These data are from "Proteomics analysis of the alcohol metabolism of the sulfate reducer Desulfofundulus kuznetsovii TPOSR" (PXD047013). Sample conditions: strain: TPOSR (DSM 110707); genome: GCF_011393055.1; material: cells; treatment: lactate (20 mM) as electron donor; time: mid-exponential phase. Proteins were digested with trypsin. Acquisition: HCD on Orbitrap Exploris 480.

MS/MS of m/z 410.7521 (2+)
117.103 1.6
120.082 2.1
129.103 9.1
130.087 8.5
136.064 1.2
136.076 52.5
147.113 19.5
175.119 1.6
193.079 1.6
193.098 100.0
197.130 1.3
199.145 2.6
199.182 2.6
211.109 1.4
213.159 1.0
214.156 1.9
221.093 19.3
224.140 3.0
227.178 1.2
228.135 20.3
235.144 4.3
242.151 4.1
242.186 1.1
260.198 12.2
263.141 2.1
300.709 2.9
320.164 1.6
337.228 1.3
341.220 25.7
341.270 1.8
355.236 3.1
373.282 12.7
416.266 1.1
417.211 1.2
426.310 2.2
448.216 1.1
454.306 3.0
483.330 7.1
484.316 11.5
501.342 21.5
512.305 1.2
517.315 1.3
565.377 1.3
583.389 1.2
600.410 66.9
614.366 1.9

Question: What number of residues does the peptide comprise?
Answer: It has 7 residues.

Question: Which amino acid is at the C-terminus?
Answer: Lysine, written K.

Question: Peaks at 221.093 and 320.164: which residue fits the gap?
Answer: Between the peaks lies a gap of 99.071, matching valine (V), for which the residue mass is 99.068.

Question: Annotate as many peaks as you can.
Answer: 129.103 y1-H2O, 130.087 y1-NH3, 136.076 Y immonium, 147.113 y1, 193.098 a2, 199.182 int. LI-CO, 214.156 int. QL-CO, 221.093 b2, 227.178 int. LI, 228.135 int. VQ, 235.144 int. YV-CO, 242.151 int. QL, 242.186 y2-H2O, 260.198 y2, 263.141 int. YV, 300.709 y5++, 320.164 b3, 341.220 int. VQL, 355.236 int. QLI, 373.282 y3, 448.216 b4, 454.306 int. VQLI, 483.330 y4-H2O, 484.316 y4-NH3, 501.342 y4, 583.389 y5-NH3, 600.410 y5

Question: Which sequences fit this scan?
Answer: GYVQLIK (confidence 98%)

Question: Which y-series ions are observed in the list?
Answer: y1, y2, y3, y4 and y5.